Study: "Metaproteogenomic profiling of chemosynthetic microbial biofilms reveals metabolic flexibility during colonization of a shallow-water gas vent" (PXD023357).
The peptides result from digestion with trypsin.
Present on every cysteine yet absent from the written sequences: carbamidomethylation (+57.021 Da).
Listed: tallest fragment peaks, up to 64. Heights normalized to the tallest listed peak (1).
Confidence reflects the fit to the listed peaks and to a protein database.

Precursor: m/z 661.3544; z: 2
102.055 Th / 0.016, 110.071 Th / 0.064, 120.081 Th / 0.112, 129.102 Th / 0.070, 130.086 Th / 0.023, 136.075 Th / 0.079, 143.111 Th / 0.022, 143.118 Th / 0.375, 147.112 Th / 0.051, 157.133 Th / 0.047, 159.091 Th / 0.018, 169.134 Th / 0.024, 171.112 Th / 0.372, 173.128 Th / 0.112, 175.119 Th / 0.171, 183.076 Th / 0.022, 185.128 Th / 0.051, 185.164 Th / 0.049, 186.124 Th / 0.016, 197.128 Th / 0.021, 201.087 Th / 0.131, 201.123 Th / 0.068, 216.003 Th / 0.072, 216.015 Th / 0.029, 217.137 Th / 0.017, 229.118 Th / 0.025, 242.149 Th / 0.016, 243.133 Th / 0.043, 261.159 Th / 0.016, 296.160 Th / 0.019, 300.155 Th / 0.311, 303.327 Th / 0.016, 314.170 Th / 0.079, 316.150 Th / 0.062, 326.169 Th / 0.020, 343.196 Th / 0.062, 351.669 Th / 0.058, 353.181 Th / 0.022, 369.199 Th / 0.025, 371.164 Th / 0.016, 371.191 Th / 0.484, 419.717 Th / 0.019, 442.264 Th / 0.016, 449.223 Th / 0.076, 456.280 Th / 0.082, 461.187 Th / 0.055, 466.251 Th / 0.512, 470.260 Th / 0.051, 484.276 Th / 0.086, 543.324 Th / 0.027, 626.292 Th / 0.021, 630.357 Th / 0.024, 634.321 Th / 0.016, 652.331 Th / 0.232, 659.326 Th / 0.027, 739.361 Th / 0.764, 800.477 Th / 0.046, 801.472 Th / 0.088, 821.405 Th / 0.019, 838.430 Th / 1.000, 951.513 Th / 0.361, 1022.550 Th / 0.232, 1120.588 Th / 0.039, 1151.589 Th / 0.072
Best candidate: GLEAIVSWPGHR
Estimated confidence: 0.99
PTMs: none | Monoisotopic mass: 1320.6939 Da | Precursor error: +0.3 ppm | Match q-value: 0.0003 | Precursor neutral mass: 1320.694 Da | Order not fixed by the main ion series: G1-L2, G10-H11
Marked peaks: 102.055 immonium E; 110.071 immonium H; 143.118 a2; 157.133 int AI-28; 159.091 immonium W; 171.112 b2; 175.119 y1; 183.076 int EA-18; 185.128 int AI; 201.087 int EA; 243.133 int LE; 296.160 int LEA-18; 300.155 b3; 314.170 int LEA; 343.196 a4; 353.181 b4-18; 369.199 y3; 371.191 b4; 419.717 y7^2; 449.223 y4-17; 456.280 a5; 466.251 y4; 484.276 b5; 652.331 y5; 739.361 y6; 821.405 y7-17; 838.430 y7; 951.513 y8; 1022.550 y9; 1151.589 y10